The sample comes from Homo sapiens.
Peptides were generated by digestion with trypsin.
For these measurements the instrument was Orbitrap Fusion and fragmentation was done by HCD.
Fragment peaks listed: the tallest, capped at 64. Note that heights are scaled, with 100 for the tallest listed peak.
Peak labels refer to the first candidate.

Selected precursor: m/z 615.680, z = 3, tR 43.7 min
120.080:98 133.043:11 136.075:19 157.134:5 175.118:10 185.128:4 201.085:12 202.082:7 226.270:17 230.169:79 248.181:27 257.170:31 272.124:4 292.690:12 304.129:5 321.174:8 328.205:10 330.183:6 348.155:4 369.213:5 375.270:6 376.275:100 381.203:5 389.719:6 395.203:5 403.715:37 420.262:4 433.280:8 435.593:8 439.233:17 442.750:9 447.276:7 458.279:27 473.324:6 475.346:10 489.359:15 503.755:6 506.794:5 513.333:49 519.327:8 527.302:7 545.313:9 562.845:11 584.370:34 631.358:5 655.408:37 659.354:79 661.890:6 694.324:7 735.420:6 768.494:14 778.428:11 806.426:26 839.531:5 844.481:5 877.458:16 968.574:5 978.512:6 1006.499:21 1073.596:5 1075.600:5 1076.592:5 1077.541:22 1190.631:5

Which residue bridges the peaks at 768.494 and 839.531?
Measured gap 71.037 versus residue mass 71.037: a match to alanine (A).

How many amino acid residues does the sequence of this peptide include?
It has 12 residues.

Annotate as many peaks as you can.
| m/z | ion |
|---|---|
| 376.275 | y1 |
| 513.333 | y2 |
| 257.170 | y2^2+ |
| 584.370 | y3 |
| 292.690 | y3^2+ |
| 655.408 | y4 |
| 328.205 | y4^2+ |
| 768.494 | y5 |
| 839.531 | y6 |
| 420.262 | y6^2+ |
| 968.574 | y7 |
| 458.279 | b1 |
| 545.313 | b2 |
| 659.354 | b3 |
| 330.183 | b3^2+ |
| 806.426 | b4 |
| 403.715 | b4^2+ |
| 877.458 | b5 |
| 439.233 | b5^2+ |
| 1006.499 | b6 |
| 503.755 | b6^2+ |
| 1077.541 | b7 |
| 1190.631 | b8 |
| 527.302 | b2-18 |
| 321.174 | b3-18^2+ |
| 395.203 | b4-17^2+ |
| 631.358 | a3 |
| 778.428 | a4 |
| 978.512 | a6 |
| 157.134 | AL-28 internal |
| 185.128 | AL internal |
| 201.085 | AE internal |
| 202.082 | SN internal |
| 272.124 | AEA internal |
| 348.155 | FAE internal |
| 120.080 | immonium F |
| 230.169 | whole tag |

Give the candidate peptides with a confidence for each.
[TMT6plex]-K[Succinyl]SNFAEALAAHK[TMT6plex] (90%)

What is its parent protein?
Protein disulfide-isomerase (P4HB, P07237), residues 31 to 42.

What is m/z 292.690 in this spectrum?
m/z 292.690 is identified as y3^2+, representing the last 3 residues (AHK), charge 2+.

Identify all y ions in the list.
y1, y2, y3, y4, y5, y6 and y7.

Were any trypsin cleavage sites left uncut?
Missed cleavages: none.